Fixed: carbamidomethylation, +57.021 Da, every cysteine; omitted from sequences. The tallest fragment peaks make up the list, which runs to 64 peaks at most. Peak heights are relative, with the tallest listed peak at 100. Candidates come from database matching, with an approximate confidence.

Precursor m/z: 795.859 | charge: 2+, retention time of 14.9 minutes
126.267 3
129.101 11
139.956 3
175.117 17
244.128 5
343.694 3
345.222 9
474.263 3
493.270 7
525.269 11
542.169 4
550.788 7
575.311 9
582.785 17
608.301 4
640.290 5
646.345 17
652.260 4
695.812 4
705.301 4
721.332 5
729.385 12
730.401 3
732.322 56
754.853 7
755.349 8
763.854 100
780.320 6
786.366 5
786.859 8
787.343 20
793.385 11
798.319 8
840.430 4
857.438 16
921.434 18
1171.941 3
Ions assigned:
* 175.117 = y1
* 345.222 = y3
* 474.263 = y4
* 575.311 = y5
* 646.345 = y6
* 793.385 = y7
* 921.434 = y8
* 525.269 = y9++
* 582.785 = y10++
* 640.290 = y11++
* 542.169 = b5
* 798.319 = b7
* 729.385 = y7-CH4SO
* 857.438 = y8-CH4SO
* 493.270 = y9-CH4SO++
* 608.301 = y11-CH4SO++
* 695.812 = y12-H2O++
* 763.854 = prec-CH4SO++
* 787.343 = prec-NH3++
Candidate peptides:
  (pyro)-QAEDDKQM(ox)ATEAVR (secure, 99%)
Modified residues: cyclisation to pyroglutamate on the N-terminus and oxidation on M8
Formula: C63H103N19O27S
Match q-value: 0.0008
Protein match: Laminin-like protein lam-2 (lam-2, Q18823)
Residues: 1502-1515
Taxon: Caenorhabditis elegans
Residues the ladder does not order: Q1-E3, A12-V13

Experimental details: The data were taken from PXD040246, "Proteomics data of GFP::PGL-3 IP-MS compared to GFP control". organism=Caenorhabditis elegans. Sample details: material: embryos; treatment: heat stress (26 °C); extract: GFP-Trap immunoprecipitation. Enzyme: trypsin. Instrument used: Orbitrap Exploris 480. Fragmentation used: HCD.